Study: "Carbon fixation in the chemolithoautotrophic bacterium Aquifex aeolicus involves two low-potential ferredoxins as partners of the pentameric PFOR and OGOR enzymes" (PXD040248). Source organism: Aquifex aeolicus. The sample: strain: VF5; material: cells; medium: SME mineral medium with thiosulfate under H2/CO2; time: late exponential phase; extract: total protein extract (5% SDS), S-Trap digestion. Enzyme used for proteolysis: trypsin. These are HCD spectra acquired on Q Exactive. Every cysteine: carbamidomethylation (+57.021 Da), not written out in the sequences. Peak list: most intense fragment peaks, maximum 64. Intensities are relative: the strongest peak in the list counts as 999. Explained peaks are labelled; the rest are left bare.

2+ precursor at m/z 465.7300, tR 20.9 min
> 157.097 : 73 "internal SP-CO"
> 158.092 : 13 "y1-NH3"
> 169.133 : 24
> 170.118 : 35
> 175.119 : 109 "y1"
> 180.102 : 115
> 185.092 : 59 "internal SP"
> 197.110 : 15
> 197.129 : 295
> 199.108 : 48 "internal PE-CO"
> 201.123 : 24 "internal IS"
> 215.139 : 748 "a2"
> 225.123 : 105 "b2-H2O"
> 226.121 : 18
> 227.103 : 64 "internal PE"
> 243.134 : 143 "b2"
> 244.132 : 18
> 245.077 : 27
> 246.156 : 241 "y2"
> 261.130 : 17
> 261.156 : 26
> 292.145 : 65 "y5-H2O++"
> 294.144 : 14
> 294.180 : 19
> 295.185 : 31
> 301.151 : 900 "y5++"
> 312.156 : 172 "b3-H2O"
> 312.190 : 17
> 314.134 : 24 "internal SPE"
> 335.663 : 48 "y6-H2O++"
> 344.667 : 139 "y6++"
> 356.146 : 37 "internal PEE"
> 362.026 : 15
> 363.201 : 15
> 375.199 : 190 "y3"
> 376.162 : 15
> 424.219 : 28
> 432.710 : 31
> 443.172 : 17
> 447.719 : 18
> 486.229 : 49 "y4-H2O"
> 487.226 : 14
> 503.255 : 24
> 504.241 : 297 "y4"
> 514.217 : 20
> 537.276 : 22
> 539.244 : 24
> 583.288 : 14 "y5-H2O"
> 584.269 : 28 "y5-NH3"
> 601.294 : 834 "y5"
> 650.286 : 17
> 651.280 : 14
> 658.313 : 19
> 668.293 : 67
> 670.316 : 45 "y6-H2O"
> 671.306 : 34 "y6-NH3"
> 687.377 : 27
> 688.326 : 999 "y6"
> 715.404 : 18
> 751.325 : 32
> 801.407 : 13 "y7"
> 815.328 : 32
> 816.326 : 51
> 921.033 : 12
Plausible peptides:
#1 EISPEEAR (prob. 99%)
Mods: none
Elemental formula: C38H63N11O16
Precursor mass error: +0.0 ppm
Explained intensity: 82%
Backbone bonds with an ion: 7 of 7
Precursor neutral mass: 929.445 Da
Residues whose order the peaks leave open: none
Probably co-isolated: LM(ox)EDYNK [z=2] - 261.156: y2 | 424.219: y3 | 539.244: y4 | 668.293: y5 | 815.328: y6